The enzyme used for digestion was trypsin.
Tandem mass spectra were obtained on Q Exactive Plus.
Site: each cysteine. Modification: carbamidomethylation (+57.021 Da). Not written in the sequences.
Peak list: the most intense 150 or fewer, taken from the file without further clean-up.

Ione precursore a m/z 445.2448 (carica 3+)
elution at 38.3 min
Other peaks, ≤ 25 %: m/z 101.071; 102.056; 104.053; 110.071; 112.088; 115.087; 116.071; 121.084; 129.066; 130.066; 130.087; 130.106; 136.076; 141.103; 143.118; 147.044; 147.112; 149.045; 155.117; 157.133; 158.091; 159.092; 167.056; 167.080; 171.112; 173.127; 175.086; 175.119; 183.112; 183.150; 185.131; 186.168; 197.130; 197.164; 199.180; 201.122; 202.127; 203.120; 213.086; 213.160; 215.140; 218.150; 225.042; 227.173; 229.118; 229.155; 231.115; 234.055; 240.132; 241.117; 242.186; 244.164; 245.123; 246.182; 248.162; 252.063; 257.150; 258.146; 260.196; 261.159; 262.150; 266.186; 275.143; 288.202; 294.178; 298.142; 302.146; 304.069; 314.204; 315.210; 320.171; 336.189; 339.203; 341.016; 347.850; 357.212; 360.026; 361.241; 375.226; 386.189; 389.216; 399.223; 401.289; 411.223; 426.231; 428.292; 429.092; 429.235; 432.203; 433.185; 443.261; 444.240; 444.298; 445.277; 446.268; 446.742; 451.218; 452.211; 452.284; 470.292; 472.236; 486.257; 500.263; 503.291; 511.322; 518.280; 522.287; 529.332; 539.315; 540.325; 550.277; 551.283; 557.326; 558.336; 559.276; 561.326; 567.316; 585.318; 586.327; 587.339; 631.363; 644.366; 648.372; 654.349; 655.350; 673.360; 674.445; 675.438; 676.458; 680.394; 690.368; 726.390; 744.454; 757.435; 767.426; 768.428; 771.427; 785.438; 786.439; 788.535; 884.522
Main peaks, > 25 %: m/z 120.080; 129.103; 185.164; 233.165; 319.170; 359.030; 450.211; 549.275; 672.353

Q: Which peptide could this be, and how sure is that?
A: DLKLDSIVMGSR (99%)

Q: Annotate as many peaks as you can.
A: y4 450.211, y3 319.170, y5 549.275, b6 672.353, y1 175.119, y4+i 451.218, a2 201.122, b7 785.438, immonium M 104.053, a5 557.326, y5+i 550.277, b6-H2O 654.349, y1-NH3 158.091, y3-NH3 302.146, b5 585.318, b6+i 673.360, b3 357.212, b2 229.118, y3+i 320.171, b4 470.292, b7-H2O 767.426, y4-NH3 433.185, y2-NH3 245.123, y5+2i 551.283, b3-H2O 339.203, b7+i 786.439, b6-H2O+i 655.350, b5-H2O 567.316, b7-H2O+i 768.428, a2+i 202.127, b4-H2O 452.284, y2 262.150, immonium R-NH3 112.088, internal LDSI 429.235, y4-H2O 432.203, y5^2 275.143